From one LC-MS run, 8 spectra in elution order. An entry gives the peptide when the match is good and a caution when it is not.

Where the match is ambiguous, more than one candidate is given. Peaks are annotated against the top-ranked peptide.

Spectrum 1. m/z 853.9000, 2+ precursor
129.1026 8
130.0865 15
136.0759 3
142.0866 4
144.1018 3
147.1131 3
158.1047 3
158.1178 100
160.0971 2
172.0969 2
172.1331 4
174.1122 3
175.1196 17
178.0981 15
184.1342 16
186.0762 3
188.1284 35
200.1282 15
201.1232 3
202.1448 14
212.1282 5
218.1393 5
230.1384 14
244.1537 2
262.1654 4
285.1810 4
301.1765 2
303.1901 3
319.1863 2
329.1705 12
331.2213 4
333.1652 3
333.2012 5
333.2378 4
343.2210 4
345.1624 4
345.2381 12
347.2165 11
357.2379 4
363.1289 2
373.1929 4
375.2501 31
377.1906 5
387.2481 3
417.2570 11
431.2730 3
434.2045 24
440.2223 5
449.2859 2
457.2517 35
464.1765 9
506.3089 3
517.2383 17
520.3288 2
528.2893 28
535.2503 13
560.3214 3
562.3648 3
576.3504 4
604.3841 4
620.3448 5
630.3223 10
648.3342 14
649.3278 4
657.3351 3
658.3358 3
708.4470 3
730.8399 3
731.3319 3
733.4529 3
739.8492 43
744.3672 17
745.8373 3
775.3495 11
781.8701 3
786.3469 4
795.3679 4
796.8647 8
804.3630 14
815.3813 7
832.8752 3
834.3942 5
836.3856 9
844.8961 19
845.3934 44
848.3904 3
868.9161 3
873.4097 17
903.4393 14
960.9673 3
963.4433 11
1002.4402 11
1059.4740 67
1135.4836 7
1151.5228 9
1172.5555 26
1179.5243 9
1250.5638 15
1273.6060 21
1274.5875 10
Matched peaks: 175.1196 y1; 457.2517 y4; 528.2893 y5; 657.3351 y6; 744.3672 y7; 873.4097 y8; 1002.4402 y9; 1059.4740 y10; 1172.5555 y11; 1273.6060 y12; 142.0866 b1; 535.2503 b4; 648.3342 b5; 834.3942 b7; 963.4433 b8; 1179.5243 b10; 1250.5638 b11; 440.2223 y4-NH3; 517.2383 b4-H2O; 630.3223 b5-H2O; 1151.5228 a10; 844.8961 precursor-H2O(2+); 845.3934 precursor-NH3(2+); 136.0759 Y immonium
Proposed sequence: (+42.01)-VEYTLGEESEAPGQR, probability 0.99
Molecular formula: C72H111N19O29
Matched intensity: 40%
From protein: Eukaryotic translation initiation factor 4 gamma 1 (EIF4G1, Q04637)
Taxon: Homo sapiens
Order taken from the database: E2-Y3, P12-Q14

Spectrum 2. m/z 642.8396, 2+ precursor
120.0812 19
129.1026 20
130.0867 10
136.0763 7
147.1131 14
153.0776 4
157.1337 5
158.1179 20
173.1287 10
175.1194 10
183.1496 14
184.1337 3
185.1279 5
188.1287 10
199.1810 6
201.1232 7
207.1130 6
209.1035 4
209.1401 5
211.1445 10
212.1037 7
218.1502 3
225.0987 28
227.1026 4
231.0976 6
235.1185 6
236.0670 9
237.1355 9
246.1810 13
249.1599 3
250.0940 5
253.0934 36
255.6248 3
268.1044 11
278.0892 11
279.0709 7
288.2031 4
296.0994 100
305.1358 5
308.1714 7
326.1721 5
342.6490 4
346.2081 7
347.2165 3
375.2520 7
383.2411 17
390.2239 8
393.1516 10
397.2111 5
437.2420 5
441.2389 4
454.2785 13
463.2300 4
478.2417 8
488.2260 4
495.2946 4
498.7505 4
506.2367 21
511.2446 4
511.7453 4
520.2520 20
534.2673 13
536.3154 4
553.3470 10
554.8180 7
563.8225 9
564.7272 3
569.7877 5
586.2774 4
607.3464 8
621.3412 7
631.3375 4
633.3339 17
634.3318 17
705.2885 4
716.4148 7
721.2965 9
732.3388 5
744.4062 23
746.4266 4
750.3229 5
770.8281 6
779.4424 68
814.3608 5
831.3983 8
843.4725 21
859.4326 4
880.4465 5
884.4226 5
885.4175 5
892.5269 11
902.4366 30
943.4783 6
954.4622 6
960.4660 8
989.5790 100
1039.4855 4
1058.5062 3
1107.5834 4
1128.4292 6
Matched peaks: 147.1131 y1; 246.1810 y2; 383.2411 y3; 454.2785 y4; 553.3470 y5; 779.4424 y7; 390.2239 y7(2+); 892.5269 y8; 989.5790 y9; 495.2946 y9(2+); 563.8225 y10(2+); 296.0994 b2; 393.1516 b3; 506.2367 b4; 732.3388 b6; 831.3983 b7; 902.4366 b8; 520.2520 b9(2+); 569.7877 b10(2+); 129.1026 y1-H2O; 130.0867 y1-NH3; 536.3154 y5-NH3; 554.8180 y10-H2O(2+); 278.0892 b2-H2O; 488.2260 b4-H2O; 884.4226 b8-H2O; 511.2446 b9-H2O(2+); 268.1044 a2; 478.2417 a4; 634.3318 precursor-NH3(2+); 183.1496 PL-CO internal; 209.1035 AH internal; 209.1401 HV-CO internal; 211.1445 PL internal; 227.1026 PE internal; 235.1185 HP internal; 237.1355 HV internal; 308.1714 VAH internal; 326.1721 PEV internal; 397.2111 PEVA internal; 437.2420 PLPE internal; 534.2673 PEVAH internal; 607.3464 PLPEVA internal; 633.3339 PEVAHV internal; 511.7453 b9-H2O(2+) 13C
Proposed sequence: (+43.01)-DHPLPEVAHVK, probability 0.99
Molecular formula: C57H89N17O17
Matched intensity: 62%
From protein: Cytochrome c oxidase subunit 4 isoform 1, mitochondrial (COX4I1, P13073)
Taxon: Homo sapiens
Order taken from the database: P5-E6

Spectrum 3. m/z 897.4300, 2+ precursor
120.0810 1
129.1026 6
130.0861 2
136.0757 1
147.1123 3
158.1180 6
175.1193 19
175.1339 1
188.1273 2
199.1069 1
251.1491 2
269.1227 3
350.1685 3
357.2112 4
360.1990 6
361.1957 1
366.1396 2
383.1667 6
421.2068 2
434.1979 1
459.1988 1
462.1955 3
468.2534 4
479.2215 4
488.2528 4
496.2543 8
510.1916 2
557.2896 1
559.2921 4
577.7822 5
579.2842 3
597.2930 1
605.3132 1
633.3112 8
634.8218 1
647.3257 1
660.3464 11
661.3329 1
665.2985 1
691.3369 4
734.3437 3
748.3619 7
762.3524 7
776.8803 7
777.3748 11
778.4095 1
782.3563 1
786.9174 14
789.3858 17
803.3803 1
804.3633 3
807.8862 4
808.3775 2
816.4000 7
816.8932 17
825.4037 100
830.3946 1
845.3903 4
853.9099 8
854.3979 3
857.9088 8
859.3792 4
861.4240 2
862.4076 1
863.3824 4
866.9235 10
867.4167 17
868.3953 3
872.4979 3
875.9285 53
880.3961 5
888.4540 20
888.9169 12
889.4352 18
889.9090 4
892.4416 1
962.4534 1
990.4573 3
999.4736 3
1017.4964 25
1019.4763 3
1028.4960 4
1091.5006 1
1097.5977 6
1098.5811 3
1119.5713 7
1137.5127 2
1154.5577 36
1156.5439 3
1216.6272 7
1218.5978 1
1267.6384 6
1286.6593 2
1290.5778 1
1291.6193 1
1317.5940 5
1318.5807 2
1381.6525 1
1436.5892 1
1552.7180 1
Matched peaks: 175.1193 y1; 360.1990 y3; 488.2528 y4; 559.2921 y5; 660.3464 y6; 789.3858 y7; 888.4540 y8; 1017.4964 y9; 1154.5577 y10; 577.7822 y10(2+); 1267.6384 y11; 691.3369 y12(2+); 748.3619 y13(2+); 776.8803 y14(2+); 825.4037 y15(2+); 816.4000 y15-H2O(2+); 816.8932 y15-NH3(2+); 510.1916 b5-NH3; 888.9169 precursor-NH3(2+); 251.1491 LH internal; 269.1227 PGN internal; 383.1667 PGNN internal; 496.2543 PGNNL internal; 633.3112 PGNNLH internal; 777.3748 y14(2+) 13C
Proposed sequence: (+43.01)-TPGNNLHEVETAQGQR, probability 0.99
Molecular formula: C72H116N26O28
Matched intensity: 53%
From protein: Probable RNA-binding protein EIF1AD (EIF1AD, Q8N9N8)
Taxon: Homo sapiens
Order taken from the database: G14-Q15

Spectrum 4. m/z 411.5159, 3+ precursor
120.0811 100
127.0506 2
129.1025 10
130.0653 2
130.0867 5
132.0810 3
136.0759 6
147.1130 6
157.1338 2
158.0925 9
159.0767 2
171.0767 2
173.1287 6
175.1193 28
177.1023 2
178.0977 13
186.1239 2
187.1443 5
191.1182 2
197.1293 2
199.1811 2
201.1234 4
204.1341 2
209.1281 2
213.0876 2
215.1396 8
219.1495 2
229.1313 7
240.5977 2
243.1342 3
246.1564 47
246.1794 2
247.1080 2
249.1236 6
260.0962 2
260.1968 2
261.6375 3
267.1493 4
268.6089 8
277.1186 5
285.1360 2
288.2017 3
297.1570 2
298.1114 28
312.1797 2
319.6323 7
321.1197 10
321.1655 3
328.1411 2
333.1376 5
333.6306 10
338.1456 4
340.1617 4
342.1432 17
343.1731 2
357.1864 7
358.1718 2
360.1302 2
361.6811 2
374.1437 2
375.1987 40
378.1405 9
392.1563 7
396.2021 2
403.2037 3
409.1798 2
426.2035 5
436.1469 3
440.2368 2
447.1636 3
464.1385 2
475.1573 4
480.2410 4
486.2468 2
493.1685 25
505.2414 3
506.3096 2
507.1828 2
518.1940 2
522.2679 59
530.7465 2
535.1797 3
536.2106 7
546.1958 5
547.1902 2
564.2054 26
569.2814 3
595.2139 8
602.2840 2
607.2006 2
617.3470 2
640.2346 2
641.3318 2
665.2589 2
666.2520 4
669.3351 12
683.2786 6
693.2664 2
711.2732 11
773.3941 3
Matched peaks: 175.1193 y1; 246.1564 y2; 375.1987 y3; 522.2679 y4; 261.6375 y4(2+); 669.3351 y5; 340.1617 y8(3+); 158.0925 y1-NH3; 229.1313 y2-NH3; 357.1864 y3-H2O; 358.1718 y3-NH3; 505.2414 y4-NH3; 361.6811 y6-H2O(2+); 249.1236 FE-CO internal; 277.1186 FE internal; 120.0811 F immonium; 136.0759 Y immonium
Proposed sequence: (+42.01)-GDYDAFFEAR, probability 0.90
Molecular formula: C56H73N13O19
Matched intensity: 47%
From protein: Adapter SH3BGRL (SH3BGRL, O75368)
Taxon: Homo sapiens
Order taken from the database: G1-D2, Y3-A5

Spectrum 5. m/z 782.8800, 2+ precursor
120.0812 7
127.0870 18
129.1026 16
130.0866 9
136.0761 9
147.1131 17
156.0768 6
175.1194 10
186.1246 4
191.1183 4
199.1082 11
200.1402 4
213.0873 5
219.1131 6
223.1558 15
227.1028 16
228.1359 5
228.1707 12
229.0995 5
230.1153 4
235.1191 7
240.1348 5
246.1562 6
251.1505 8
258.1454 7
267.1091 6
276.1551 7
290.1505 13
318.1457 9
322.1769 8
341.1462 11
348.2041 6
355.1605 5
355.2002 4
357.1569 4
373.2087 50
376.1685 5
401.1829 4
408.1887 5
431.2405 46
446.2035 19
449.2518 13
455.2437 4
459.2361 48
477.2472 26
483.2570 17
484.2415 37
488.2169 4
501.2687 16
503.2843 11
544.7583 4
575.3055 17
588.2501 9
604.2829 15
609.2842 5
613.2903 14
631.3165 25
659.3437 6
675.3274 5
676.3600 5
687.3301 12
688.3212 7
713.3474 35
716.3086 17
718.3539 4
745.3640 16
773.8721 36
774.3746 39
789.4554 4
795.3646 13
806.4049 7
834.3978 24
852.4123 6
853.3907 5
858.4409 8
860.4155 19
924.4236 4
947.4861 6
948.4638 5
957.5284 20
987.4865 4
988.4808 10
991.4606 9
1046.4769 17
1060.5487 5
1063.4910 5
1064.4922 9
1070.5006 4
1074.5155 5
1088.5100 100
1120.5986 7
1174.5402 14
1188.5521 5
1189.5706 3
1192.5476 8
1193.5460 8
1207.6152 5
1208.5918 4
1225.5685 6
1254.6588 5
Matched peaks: 147.1131 y1; 276.1551 y2; 373.2087 y3; 501.2687 y4; 713.3474 y6; 860.4155 y7; 991.4606 y8; 1088.5100 y9; 544.7583 y9(2+); 1225.5685 y10; 613.2903 y10(2+); 718.3539 y12(2+); 227.1028 b2; 477.2472 b4; 852.4123 b7; 1064.4922 b9; 1192.5476 b10; 129.1026 y1-H2O; 130.0866 y1-NH3; 258.1454 y2-H2O; 355.2002 y3-H2O; 483.2570 y4-H2O; 484.2415 y4-NH3; 1070.5006 y9-H2O; 604.2829 y10-H2O(2+); 322.1769 b3-H2O; 459.2361 b4-H2O; 687.3301 b6-H2O; 834.3978 b7-H2O; 1046.4769 b9-H2O; 1174.5402 b10-H2O; 199.1082 a2; 449.2518 a4; 773.8721 precursor-H2O(2+); 213.0873 PD internal; 223.1558 LH-CO internal; 229.0995 PM internal; 235.1191 HP internal; 251.1505 LH internal; 341.1462 PDQ internal; 348.2041 PLH internal; 355.1605 QPE internal; 376.1685 PMF internal; 488.2169 FPDQ internal; 588.2501 PMFPD internal; 716.3086 PMFPDQ internal; 120.0812 F immonium; 774.3746 precursor-H2O(2+) 13C; 1193.5460 b10 13C
Proposed sequence: EPLHPMFPDQPEK, probability 0.99
Molecular formula: C71H105N17O21S
Matched intensity: 65%
From protein: Dystrobrevin alpha (DTNA, Q9Y4J8)
Taxon: Homo sapiens
Order taken from the database: P8-D9

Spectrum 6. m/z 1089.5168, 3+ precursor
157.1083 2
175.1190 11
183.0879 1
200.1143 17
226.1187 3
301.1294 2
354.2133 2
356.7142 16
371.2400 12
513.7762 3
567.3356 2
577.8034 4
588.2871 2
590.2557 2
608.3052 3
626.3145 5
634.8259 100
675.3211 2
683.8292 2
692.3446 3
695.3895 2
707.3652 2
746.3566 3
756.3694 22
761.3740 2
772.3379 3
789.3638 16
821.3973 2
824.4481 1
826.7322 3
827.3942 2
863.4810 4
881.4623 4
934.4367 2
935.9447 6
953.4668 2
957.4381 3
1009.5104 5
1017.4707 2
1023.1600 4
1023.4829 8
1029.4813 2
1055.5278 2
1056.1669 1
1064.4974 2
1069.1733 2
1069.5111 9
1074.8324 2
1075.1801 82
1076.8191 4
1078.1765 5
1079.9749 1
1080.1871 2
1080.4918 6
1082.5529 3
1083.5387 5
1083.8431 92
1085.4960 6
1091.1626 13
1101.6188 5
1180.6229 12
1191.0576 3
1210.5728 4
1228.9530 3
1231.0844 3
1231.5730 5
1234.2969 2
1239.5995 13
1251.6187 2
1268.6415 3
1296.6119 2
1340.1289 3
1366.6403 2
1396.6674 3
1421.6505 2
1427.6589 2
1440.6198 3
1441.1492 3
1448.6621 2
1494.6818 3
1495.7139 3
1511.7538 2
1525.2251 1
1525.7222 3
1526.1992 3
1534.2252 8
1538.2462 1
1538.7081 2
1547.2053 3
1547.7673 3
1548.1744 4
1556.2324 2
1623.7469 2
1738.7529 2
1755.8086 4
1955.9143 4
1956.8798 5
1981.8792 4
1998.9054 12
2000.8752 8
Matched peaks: 175.1190 y1; 371.2400 y3; 356.7142 y6(2+); 513.7762 y10(2+); 577.8034 y11(2+); 1268.6415 y12; 634.8259 y12(2+); 692.3446 y13(2+); 1511.7538 y15; 756.3694 y15(2+); 935.9447 y18(2+); 1191.0576 y23(2+); 1239.5995 y24(2+); 1296.6119 y25(2+); 1340.1289 y26(2+); 1421.6505 y27(2+); 1534.2252 y29(2+); 200.1143 b1; 588.2871 b4; 675.3211 b5; 789.3638 b6; 1082.5529 b9; 1396.6674 b12; 1495.7139 b13; 1755.8086 b15; 1998.9054 b18; 1448.6621 b27(2+); 157.1083 y1-H2O; 354.2133 y3-NH3; 567.3356 y5-NH3; 695.3895 y6-NH3; 824.4481 y7-NH3; 881.4623 y8-NH3; 1009.5104 y10-NH3; 1251.6187 y12-NH3; 626.3145 y12-NH3(2+); 1366.6403 y13-NH3; 683.8292 y13-NH3(2+); 1494.6818 y15-NH3; 1623.7469 y16-NH3; 1231.0844 y24-NH3(2+); 1525.2251 y29-H2O(2+); 1525.7222 y29-NH3(2+); 772.3379 b6-NH3; 1981.8792 b18-NH3; 761.3740 a6; 1083.8431 precursor-NH3(3+); 226.1187 PQ internal; 590.2557 PQYSN internal; 608.3052 PPVQGE internal
Proposed sequence: (+43.01)-RPQYSNPPVQGEVMEGADNQGAGEQGRPVR, probability 0.99
Molecular formula: C134H212N46O48S
Matched intensity: 62%
From protein: Y-box-binding protein 1 (YBX1, P67809)
Taxon: Homo sapiens
Order taken from the database: P2-Q3, P8-V9, Q10-E12, M14-E15, G16-A17, G21-E24, Q25-R27, P28-V29

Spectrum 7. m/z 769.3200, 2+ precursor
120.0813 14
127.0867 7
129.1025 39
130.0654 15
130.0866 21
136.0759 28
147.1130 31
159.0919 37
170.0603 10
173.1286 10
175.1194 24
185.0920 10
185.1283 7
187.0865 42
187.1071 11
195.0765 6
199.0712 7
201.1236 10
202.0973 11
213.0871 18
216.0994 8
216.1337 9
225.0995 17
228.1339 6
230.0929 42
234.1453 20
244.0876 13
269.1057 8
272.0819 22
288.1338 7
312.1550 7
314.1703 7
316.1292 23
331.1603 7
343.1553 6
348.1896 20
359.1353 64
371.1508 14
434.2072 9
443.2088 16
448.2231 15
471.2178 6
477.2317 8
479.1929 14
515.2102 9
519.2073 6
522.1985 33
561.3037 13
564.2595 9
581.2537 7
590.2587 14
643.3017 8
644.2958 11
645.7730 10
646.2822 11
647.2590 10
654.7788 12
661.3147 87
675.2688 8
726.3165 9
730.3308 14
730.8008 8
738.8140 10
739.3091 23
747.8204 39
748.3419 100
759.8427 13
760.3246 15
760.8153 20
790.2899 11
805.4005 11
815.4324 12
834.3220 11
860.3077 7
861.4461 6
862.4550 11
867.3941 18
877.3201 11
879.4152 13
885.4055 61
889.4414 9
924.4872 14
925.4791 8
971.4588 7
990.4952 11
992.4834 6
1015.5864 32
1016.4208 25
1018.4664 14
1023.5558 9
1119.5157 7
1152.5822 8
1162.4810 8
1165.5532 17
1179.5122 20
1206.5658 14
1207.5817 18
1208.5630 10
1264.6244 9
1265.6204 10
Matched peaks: 147.1130 y1; 234.1453 y2; 348.1896 y3; 477.2317 y4; 564.2595 y5; 661.3147 y6; 331.1603 y6(2+); 748.3419 y7; 885.4055 y8; 443.2088 y8(2+); 1179.5122 y10; 590.2587 y10(2+); 654.7788 y11(2+); 230.0929 b1; 359.1353 b2; 522.1985 b3; 790.2899 b5; 877.3201 b6; 129.1025 y1-H2O; 130.0866 y1-NH3; 216.1337 y2-H2O; 643.3017 y6-H2O; 644.2958 y6-NH3; 730.3308 y7-H2O; 867.3941 y8-H2O; 434.2072 y8-H2O(2+); 1162.4810 y10-NH3; 581.2537 y10-H2O(2+); 645.7730 y11-H2O(2+); 202.0973 a1; 760.3246 precursor-H2O(2+); 760.8153 precursor-NH3(2+); 185.0920 SP internal; 225.0995 HS internal; 269.1057 MH internal; 515.2102 PSENS internal; 136.0759 Y immonium; 159.0919 W immonium
Proposed sequence: (+43.01)-WEYMHSPSENSK, probability 0.99
Molecular formula: C66H92N18O23S
Matched intensity: 53%
From protein: Oxygen-dependent coproporphyrinogen-III oxidase, mitochondrial (CPOX, P36551)
Taxon: Homo sapiens
Order taken from the database: none

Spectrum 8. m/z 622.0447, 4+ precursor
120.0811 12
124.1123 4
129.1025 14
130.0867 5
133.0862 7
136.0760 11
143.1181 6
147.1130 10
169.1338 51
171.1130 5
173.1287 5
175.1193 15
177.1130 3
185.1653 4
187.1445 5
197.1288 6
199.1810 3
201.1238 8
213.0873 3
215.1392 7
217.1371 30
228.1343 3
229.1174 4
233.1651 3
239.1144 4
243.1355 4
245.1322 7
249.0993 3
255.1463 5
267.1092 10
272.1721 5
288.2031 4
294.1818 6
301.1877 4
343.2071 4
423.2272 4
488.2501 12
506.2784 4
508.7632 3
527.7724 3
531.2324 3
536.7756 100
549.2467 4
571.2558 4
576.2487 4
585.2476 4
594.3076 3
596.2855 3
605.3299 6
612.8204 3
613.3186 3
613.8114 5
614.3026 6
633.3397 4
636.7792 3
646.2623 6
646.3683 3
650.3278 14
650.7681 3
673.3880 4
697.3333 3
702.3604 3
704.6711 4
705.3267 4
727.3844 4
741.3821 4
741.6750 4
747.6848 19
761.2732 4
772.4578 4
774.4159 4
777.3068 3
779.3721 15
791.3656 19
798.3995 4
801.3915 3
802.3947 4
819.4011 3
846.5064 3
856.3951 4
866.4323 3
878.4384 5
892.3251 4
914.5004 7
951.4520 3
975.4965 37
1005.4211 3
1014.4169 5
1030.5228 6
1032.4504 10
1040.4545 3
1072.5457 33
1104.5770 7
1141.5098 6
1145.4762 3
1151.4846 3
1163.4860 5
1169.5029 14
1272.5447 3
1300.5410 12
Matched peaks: 175.1193 y1; 272.1721 y2; 343.2071 y3; 506.2784 y4; 650.3278 y6; 779.3721 y7; 878.4384 y8; 975.4965 y9; 488.2501 y9(2+); 1072.5457 y10; 536.7756 y10(2+); 798.3995 y15(2+); 704.6711 y19(3+); 747.6848 y20(3+); 791.3656 y21(3+); 245.1322 b2; 1005.4211 b8; 255.1463 y2-NH3; 527.7724 y10-H2O(2+); 217.1371 a2; 169.1338 PV-CO internal; 197.1288 PV internal; 201.1238 DI-CO internal; 229.1174 DI internal; 294.1818 PPV internal; 423.2272 PPVE internal; 531.2324 ENMR internal; 136.0760 Y immonium
Proposed sequence: LMENMRN(+0.98)DIASHPPVEGSYAPR, probability 0.65; else LMEN(+0.98)MRNDIASHPPVEGSYAPR, probability 0.30
From protein: Staphylococcal nuclease domain-containing protein 1 (SND1, Q7KZF4)
Taxon: Homo sapiens

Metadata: Organism: Homo sapiens. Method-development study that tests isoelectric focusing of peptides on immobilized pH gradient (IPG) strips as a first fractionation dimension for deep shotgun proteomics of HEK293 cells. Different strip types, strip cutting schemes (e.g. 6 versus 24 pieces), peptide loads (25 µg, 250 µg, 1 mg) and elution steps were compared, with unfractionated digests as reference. The sample: run type: fraction series; strain: HEK293; material: cells; dose: 250 µg peptide; fraction: 03. Protein digestion was performed with trypsin. Fragmentation | HCD.